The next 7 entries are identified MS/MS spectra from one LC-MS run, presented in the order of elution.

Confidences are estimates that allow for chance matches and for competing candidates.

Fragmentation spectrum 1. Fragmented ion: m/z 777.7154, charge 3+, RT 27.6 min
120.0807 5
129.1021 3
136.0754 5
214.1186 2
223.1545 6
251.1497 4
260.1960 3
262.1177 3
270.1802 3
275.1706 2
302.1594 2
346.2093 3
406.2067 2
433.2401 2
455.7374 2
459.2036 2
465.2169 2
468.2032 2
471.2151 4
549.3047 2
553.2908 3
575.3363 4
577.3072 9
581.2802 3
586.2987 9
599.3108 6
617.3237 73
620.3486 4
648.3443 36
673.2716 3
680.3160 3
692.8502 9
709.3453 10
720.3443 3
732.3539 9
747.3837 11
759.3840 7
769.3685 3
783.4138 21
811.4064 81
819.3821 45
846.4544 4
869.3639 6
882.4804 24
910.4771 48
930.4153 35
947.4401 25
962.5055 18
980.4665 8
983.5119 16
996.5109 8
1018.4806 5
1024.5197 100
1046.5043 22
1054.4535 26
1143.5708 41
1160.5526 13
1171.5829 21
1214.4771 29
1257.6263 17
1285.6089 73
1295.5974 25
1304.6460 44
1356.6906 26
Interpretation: RSLGYAYVNFNVQSDPSSAQK
P(correct): 0.99
Ions assigned:
120.0807 5 imm(F)
129.1021 3 y1-H2O
136.0754 5 imm(Y)
214.1186 2 int(VN)
223.1545 6 unassigned
251.1497 4 unassigned
260.1960 3 unassigned
262.1177 3 int(NF)
270.1802 3 unassigned
275.1706 2 y2
302.1594 2 unassigned
346.2093 3 y3
406.2067 2 b7++
433.2401 2 y4
455.7374 2 b8++
459.2036 2 unassigned
465.2169 2 y9-H2O++
468.2032 2 unassigned
471.2151 4 int(PSSAQ)
549.3047 2 unassigned
553.2908 3 unassigned
575.3363 4 unassigned
577.3072 9 b5
581.2802 3 unassigned
586.2987 9 b10++
599.3108 6 y6-H2O
617.3237 73 y6
620.3486 4 a6
648.3443 36 b6
673.2716 3 unassigned
680.3160 3 unassigned
692.8502 9 b12++
709.3453 10 unassigned
720.3443 3 unassigned
732.3539 9 y7
747.3837 11 unassigned
759.3840 7 unassigned
769.3685 3 unassigned
783.4138 21 a7
811.4064 81 b7
819.3821 45 y8
846.4544 4 unassigned
869.3639 6 unassigned
882.4804 24 a8
910.4771 48 b8
930.4153 35 y9-NH3
947.4401 25 y9
962.5055 18 unassigned
980.4665 8 unassigned
983.5119 16 unassigned
996.5109 8 unassigned
1018.4806 5 unassigned
1024.5197 100 b9
1046.5043 22 y10
1054.4535 26 unassigned
1143.5708 41 unassigned
1160.5526 13 y11
1171.5829 21 b10
1214.4771 29 unassigned
1257.6263 17 unassigned
1285.6089 73 unassigned
1295.5974 25 unassigned
1304.6460 44 unassigned
1356.6906 26 unassigned

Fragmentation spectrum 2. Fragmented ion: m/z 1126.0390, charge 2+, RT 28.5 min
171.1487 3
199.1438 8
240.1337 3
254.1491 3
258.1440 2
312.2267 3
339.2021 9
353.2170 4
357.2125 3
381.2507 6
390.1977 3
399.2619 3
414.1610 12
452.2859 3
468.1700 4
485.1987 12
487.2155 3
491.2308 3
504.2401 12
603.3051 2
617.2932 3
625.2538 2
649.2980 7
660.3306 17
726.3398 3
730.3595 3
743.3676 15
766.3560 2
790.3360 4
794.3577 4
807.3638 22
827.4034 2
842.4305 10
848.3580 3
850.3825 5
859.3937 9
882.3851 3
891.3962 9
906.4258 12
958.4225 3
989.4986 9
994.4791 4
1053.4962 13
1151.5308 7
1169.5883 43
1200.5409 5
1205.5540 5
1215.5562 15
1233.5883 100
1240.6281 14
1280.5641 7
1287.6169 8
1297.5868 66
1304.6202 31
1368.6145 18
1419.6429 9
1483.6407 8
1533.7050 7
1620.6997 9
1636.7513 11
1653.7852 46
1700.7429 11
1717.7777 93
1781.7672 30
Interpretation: VVISAPSNDAPM[+15.9949]FVM[+15.9949]GVNNEK
P(correct): 0.99
Ions assigned:
171.1487 3 a2
199.1438 8 b2
240.1337 3 unassigned
254.1491 3 unassigned
258.1440 2 y2-H2O
312.2267 3 b3
339.2021 9 unassigned
353.2170 4 unassigned
357.2125 3 unassigned
381.2507 6 b4-H2O
390.1977 3 y3
399.2619 3 b4
414.1610 12 int(PSND)
452.2859 3 b5-H2O
468.1700 4 unassigned
485.1987 12 int(PSNDA)
487.2155 3 y4-NH3
491.2308 3 int(PM[+15.9949]FV)
504.2401 12 y4
603.3051 2 y5
617.2932 3 unassigned
625.2538 2 unassigned
649.2980 7 y11++
660.3306 17 y6
726.3398 3 unassigned
730.3595 3 unassigned
743.3676 15 y7-CH4SO
766.3560 2 unassigned
790.3360 4 y7-NH3
794.3577 4 unassigned
807.3638 22 y7
827.4034 2 unassigned
842.4305 10 y8-CH4SO
848.3580 3 unassigned
850.3825 5 unassigned
859.3937 9 y16-CH4SO++
882.3851 3 y16-H2O++
891.3962 9 y16++
906.4258 12 y8
958.4225 3 unassigned
989.4986 9 y9-CH4SO
994.4791 4 unassigned
1053.4962 13 y9
1151.5308 7 unassigned
1169.5883 43 unassigned
1200.5409 5 y10
1205.5540 5 unassigned
1215.5562 15 unassigned
1233.5883 100 y11-CH4SO
1240.6281 14 unassigned
1280.5641 7 y11-NH3
1287.6169 8 unassigned
1297.5868 66 y11
1304.6202 31 y12-CH4SO
1368.6145 18 y12
1419.6429 9 y13-CH4SO
1483.6407 8 y13
1533.7050 7 y14-CH4SO
1620.6997 9 unassigned
1636.7513 11 unassigned
1653.7852 46 unassigned
1700.7429 11 unassigned
1717.7777 93 y16-CH4SO
1781.7672 30 y16

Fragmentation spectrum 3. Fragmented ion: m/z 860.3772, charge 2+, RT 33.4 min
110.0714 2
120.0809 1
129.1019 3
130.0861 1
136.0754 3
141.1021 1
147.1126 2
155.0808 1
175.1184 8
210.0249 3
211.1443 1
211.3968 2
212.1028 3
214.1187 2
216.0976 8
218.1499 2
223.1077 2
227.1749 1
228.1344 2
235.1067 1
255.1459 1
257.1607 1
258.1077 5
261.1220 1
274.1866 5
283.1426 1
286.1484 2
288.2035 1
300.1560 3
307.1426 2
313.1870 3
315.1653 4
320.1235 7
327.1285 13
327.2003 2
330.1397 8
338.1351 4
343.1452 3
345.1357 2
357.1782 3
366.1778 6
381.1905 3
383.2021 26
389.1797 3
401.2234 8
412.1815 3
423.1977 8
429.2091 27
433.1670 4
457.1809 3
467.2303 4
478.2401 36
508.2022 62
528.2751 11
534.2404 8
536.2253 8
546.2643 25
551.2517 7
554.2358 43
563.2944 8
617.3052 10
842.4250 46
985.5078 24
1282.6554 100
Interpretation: NTNVVMPGGPGGMPGGDY
P(correct): 0.90
Ions assigned:
110.0714 2 unassigned
120.0809 1 unassigned
129.1019 3 unassigned
130.0861 1 unassigned
136.0754 3 imm(Y)
141.1021 1 unassigned
147.1126 2 unassigned
155.0808 1 unassigned
175.1184 8 unassigned
210.0249 3 unassigned
211.1443 1 unassigned
211.3968 2 unassigned
212.1028 3 int(PGG)
214.1187 2 unassigned
216.0976 8 b2
218.1499 2 unassigned
223.1077 2 unassigned
227.1749 1 unassigned
228.1344 2 unassigned
235.1067 1 unassigned
255.1459 1 unassigned
257.1607 1 unassigned
258.1077 5 unassigned
261.1220 1 unassigned
274.1866 5 unassigned
283.1426 1 unassigned
286.1484 2 unassigned
288.2035 1 unassigned
300.1560 3 unassigned
307.1426 2 unassigned
313.1870 3 int(NVV)
315.1653 4 int(TNV)
320.1235 7 unassigned
327.1285 13 int(PGGD)
327.2003 2 unassigned
330.1397 8 b3
338.1351 4 unassigned
343.1452 3 int(MPGG)
345.1357 2 unassigned
357.1782 3 unassigned
366.1778 6 int(PGGPG)
381.1905 3 unassigned
383.2021 26 unassigned
389.1797 3 unassigned
401.2234 8 unassigned
412.1815 3 b4-NH3
423.1977 8 int(PGGPGG)
429.2091 27 b4
433.1670 4 unassigned
457.1809 3 unassigned
467.2303 4 unassigned
478.2401 36 unassigned
508.2022 62 y5
528.2751 11 b5
534.2404 8 unassigned
536.2253 8 unassigned
546.2643 25 unassigned
551.2517 7 unassigned
554.2358 43 unassigned
563.2944 8 unassigned
617.3052 10 unassigned
842.4250 46 unassigned
985.5078 24 unassigned
1282.6554 100 unassigned

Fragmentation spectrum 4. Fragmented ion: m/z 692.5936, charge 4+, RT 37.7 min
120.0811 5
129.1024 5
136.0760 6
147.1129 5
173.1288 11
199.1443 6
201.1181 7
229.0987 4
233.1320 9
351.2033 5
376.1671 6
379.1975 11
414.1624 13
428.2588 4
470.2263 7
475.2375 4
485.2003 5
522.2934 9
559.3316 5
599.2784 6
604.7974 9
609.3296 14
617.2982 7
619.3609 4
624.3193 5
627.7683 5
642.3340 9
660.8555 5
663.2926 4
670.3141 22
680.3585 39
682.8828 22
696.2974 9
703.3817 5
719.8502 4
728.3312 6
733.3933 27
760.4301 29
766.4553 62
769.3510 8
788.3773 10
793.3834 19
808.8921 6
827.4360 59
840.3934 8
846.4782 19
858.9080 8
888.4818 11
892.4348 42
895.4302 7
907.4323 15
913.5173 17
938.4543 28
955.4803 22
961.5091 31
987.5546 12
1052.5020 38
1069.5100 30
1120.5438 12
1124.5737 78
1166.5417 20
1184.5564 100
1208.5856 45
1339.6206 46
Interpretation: VVISAPSNDAPMFVMGVNNEKYDAAK
P(correct): 0.90
Ions assigned:
120.0811 5 imm(F)
129.1024 5 y1-H2O
136.0760 6 imm(Y)
147.1129 5 y1
173.1288 11 unassigned
199.1443 6 b2
201.1181 7 unassigned
229.0987 4 unassigned
233.1320 9 unassigned
351.2033 5 unassigned
376.1671 6 int(PMF)
379.1975 11 unassigned
414.1624 13 int(PSND)
428.2588 4 unassigned
470.2263 7 unassigned
475.2375 4 int(PMFV)
485.2003 5 int(PSNDA)
522.2934 9 unassigned
559.3316 5 unassigned
599.2784 6 unassigned
604.7974 9 y11++
609.3296 14 unassigned
617.2982 7 unassigned
619.3609 4 unassigned
624.3193 5 unassigned
627.7683 5 unassigned
642.3340 9 unassigned
660.8555 5 unassigned
663.2926 4 int(PMFVMG)
670.3141 22 y12++
680.3585 39 unassigned
682.8828 22 unassigned
696.2974 9 unassigned
703.3817 5 unassigned
719.8502 4 y13++
728.3312 6 unassigned
733.3933 27 unassigned
760.4301 29 unassigned
766.4553 62 unassigned
769.3510 8 unassigned
788.3773 10 unassigned
793.3834 19 y14++
808.8921 6 unassigned
827.4360 59 unassigned
840.3934 8 unassigned
846.4782 19 unassigned
858.9080 8 y15++
888.4818 11 unassigned
892.4348 42 unassigned
895.4302 7 unassigned
907.4323 15 y16++
913.5173 17 unassigned
938.4543 28 y8
955.4803 22 unassigned
961.5091 31 unassigned
987.5546 12 unassigned
1052.5020 38 y9
1069.5100 30 unassigned
1120.5438 12 unassigned
1124.5737 78 unassigned
1166.5417 20 unassigned
1184.5564 100 unassigned
1208.5856 45 y11
1339.6206 46 y12

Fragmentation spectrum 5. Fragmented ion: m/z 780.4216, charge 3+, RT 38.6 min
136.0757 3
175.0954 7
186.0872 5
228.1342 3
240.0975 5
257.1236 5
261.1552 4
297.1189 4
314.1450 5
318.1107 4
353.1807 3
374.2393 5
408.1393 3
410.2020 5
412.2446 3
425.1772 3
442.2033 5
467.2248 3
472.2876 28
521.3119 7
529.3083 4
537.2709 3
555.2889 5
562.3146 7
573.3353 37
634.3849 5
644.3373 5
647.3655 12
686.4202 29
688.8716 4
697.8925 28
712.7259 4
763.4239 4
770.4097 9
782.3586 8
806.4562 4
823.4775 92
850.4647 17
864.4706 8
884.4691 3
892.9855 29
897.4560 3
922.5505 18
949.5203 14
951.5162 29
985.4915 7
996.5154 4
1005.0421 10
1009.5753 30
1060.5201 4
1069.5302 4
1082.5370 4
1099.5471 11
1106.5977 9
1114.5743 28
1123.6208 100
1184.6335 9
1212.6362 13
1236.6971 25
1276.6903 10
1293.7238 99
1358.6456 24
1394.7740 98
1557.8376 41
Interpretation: GQQQLGGLYTGINSVHITPLSR
P(correct): 0.99
Ions assigned:
136.0757 3 imm(Y)
175.0954 7 unassigned
186.0872 5 b2
228.1342 3 y4-NH3++
240.0975 5 unassigned
257.1236 5 int(QQ)
261.1552 4 unassigned
297.1189 4 b3-NH3
314.1450 5 b3
318.1107 4 unassigned
353.1807 3 unassigned
374.2393 5 unassigned
408.1393 3 unassigned
410.2020 5 unassigned
412.2446 3 y7++
425.1772 3 b4-NH3
442.2033 5 b4
467.2248 3 unassigned
472.2876 28 y4
521.3119 7 unassigned
529.3083 4 unassigned
537.2709 3 b5-H2O
555.2889 5 b5
562.3146 7 y10++
573.3353 37 y5
634.3849 5 unassigned
644.3373 5 unassigned
647.3655 12 y12++
686.4202 29 y6
688.8716 4 unassigned
697.8925 28 y13++
712.7259 4 unassigned
763.4239 4 unassigned
770.4097 9 y14-H2O++
782.3586 8 unassigned
806.4562 4 y7-NH3
823.4775 92 y7
850.4647 17 unassigned
864.4706 8 y16++
884.4691 3 y17-NH3++
892.9855 29 y17++
897.4560 3 unassigned
922.5505 18 y8
949.5203 14 y18++
951.5162 29 unassigned
985.4915 7 unassigned
996.5154 4 unassigned
1005.0421 10 y19-NH3++
1009.5753 30 y9
1060.5201 4 unassigned
1069.5302 4 unassigned
1082.5370 4 unassigned
1099.5471 11 unassigned
1106.5977 9 y10-NH3
1114.5743 28 unassigned
1123.6208 100 y10
1184.6335 9 unassigned
1212.6362 13 unassigned
1236.6971 25 y11
1276.6903 10 y12-NH3
1293.7238 99 y12
1358.6456 24 unassigned
1394.7740 98 y13
1557.8376 41 y14

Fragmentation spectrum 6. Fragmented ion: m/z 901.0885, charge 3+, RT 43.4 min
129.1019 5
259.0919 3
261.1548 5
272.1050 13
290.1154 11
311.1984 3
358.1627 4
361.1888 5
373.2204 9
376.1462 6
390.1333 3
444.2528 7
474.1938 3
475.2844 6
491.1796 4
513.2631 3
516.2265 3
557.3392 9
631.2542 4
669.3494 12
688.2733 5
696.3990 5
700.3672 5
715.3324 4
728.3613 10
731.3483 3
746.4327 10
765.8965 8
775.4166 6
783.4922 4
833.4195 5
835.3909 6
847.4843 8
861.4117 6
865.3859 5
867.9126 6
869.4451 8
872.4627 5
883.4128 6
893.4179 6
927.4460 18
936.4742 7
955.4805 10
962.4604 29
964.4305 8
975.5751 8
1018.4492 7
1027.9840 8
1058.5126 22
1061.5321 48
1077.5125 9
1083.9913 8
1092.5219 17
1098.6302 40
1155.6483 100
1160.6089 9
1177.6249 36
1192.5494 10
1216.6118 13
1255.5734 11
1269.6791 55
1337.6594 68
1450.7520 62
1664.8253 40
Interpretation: MSAVEEMAGMDVLC[+57.0215]SDKTGTLTLNK
P(correct): 0.99
Ions assigned:
129.1019 5 y1-H2O
259.0919 3 int(EE)
261.1548 5 y2
272.1050 13 b3-H2O
290.1154 11 b3
311.1984 3 unassigned
358.1627 4 unassigned
361.1888 5 unassigned
373.2204 9 unassigned
376.1462 6 unassigned
390.1333 3 int(EEM)
444.2528 7 unassigned
474.1938 3 unassigned
475.2844 6 y4
491.1796 4 unassigned
513.2631 3 unassigned
516.2265 3 unassigned
557.3392 9 unassigned
631.2542 4 unassigned
669.3494 12 y12++
688.2733 5 unassigned
696.3990 5 unassigned
700.3672 5 unassigned
715.3324 4 unassigned
728.3613 10 unassigned
731.3483 3 unassigned
746.4327 10 y7
765.8965 8 unassigned
775.4166 6 y14++
783.4922 4 unassigned
833.4195 5 unassigned
835.3909 6 unassigned
847.4843 8 y8
861.4117 6 unassigned
865.3859 5 unassigned
867.9126 6 unassigned
869.4451 8 unassigned
872.4627 5 unassigned
883.4128 6 unassigned
893.4179 6 unassigned
927.4460 18 unassigned
936.4742 7 unassigned
955.4805 10 unassigned
962.4604 29 y18++
964.4305 8 unassigned
975.5751 8 y9
1018.4492 7 unassigned
1027.9840 8 y19++
1058.5126 22 unassigned
1061.5321 48 unassigned
1077.5125 9 unassigned
1083.9913 8 y20-NH3++
1092.5219 17 y20++
1098.6302 40 unassigned
1155.6483 100 unassigned
1160.6089 9 y11-NH3
1177.6249 36 y11
1192.5494 10 unassigned
1216.6118 13 unassigned
1255.5734 11 unassigned
1269.6791 55 unassigned
1337.6594 68 y12
1450.7520 62 y13
1664.8253 40 y15

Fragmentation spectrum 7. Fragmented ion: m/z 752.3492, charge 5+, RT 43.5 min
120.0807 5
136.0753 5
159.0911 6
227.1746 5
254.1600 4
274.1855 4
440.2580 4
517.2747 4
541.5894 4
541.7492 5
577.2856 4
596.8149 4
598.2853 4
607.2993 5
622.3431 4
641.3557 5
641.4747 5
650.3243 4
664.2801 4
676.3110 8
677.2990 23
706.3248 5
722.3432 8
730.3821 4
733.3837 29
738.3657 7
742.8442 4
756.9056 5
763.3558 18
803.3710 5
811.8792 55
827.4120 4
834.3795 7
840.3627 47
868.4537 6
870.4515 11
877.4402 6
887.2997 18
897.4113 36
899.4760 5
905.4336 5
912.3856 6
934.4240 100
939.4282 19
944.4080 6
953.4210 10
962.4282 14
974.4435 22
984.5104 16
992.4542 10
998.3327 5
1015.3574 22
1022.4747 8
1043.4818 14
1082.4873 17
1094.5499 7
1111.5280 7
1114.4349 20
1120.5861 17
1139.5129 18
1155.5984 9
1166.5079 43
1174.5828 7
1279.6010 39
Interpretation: EADM[+15.9949]NKPQIGISSVWYEGNPC[+57.0215]NMHLMDLAGHVK
P(correct): 0.90
Ions assigned:
120.0807 5 unassigned
136.0753 5 imm(Y)
159.0911 6 imm(W)
227.1746 5 unassigned
254.1600 4 unassigned
274.1855 4 unassigned
440.2580 4 y4
517.2747 4 unassigned
541.5894 4 y14+++
541.7492 5 b10-H2O++
577.2856 4 unassigned
596.8149 4 unassigned
598.2853 4 b11-H2O++
607.2993 5 b11++
622.3431 4 unassigned
641.3557 5 unassigned
641.4747 5 unassigned
650.3243 4 unassigned
664.2801 4 unassigned
676.3110 8 unassigned
677.2990 23 unassigned
706.3248 5 unassigned
722.3432 8 unassigned
730.3821 4 unassigned
733.3837 29 unassigned
738.3657 7 unassigned
742.8442 4 unassigned
756.9056 5 unassigned
763.3558 18 y13++
803.3710 5 y14-NH3++
811.8792 55 y14++
827.4120 4 unassigned
834.3795 7 unassigned
840.3627 47 unassigned
868.4537 6 unassigned
870.4515 11 y8
877.4402 6 unassigned
887.2997 18 unassigned
897.4113 36 y16++
899.4760 5 unassigned
905.4336 5 unassigned
912.3856 6 b8-H2O
934.4240 100 unassigned
939.4282 19 unassigned
944.4080 6 unassigned
953.4210 10 y17-NH3++
962.4282 14 unassigned
974.4435 22 b17-NH3++
984.5104 16 unassigned
992.4542 10 unassigned
998.3327 5 unassigned
1015.3574 22 unassigned
1022.4747 8 unassigned
1043.4818 14 b9
1082.4873 17 b10-H2O
1094.5499 7 unassigned
1111.5280 7 unassigned
1114.4349 20 unassigned
1120.5861 17 y10
1139.5129 18 unassigned
1155.5984 9 unassigned
1166.5079 43 unassigned
1174.5828 7 unassigned
1279.6010 39 unassigned

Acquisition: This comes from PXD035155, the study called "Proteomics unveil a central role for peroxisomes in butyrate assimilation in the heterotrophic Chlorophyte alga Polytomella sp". Species of origin: Polytomella sp. SAG 198.80. The study asks which metabolic pathways let the non-photosynthetic green alga Polytomella sp. assimilate butyrate, a volatile fatty acid found in dark fermentation effluents. Cells were grown on acetate or butyrate at 1 gC/L, sampled in exponential phase and compared by label-free quantitative proteomics, with three biological replicates per carbon source. Sample details: strain: SAG 198.80; material: cells; medium: HBP medium with butyrate (1 gC/L); time: exponential growth phase. The peptides come from proteins digested with trypsin. These spectra were measured on Q Exactive HF.